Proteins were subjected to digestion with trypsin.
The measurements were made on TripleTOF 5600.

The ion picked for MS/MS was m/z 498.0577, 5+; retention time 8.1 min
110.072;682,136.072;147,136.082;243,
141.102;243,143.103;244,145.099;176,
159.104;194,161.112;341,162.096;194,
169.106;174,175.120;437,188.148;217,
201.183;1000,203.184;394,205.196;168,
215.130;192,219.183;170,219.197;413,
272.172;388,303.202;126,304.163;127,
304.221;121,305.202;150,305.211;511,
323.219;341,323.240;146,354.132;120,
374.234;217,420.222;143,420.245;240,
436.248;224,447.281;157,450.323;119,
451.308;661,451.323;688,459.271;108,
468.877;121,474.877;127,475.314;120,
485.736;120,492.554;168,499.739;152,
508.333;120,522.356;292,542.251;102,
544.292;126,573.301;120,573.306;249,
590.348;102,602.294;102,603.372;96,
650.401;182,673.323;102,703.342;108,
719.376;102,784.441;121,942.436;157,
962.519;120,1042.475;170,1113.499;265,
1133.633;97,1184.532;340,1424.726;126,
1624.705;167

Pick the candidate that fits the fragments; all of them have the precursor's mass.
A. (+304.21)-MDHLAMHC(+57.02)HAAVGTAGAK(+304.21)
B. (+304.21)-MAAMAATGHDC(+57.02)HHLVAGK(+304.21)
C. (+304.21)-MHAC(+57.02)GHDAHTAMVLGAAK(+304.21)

Answer: C

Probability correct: 99%
Fragment annotation:
  110.072 imm. H
  305.211 cleaved tag
  436.248 b1
  451.323 y1
  474.877 b10^3
  499.739 b6^2
  522.356 y2
  542.251 b12^3
  573.306 b2
  650.401 y4
  1113.499 b7
  1184.532 b8
  1624.705 b12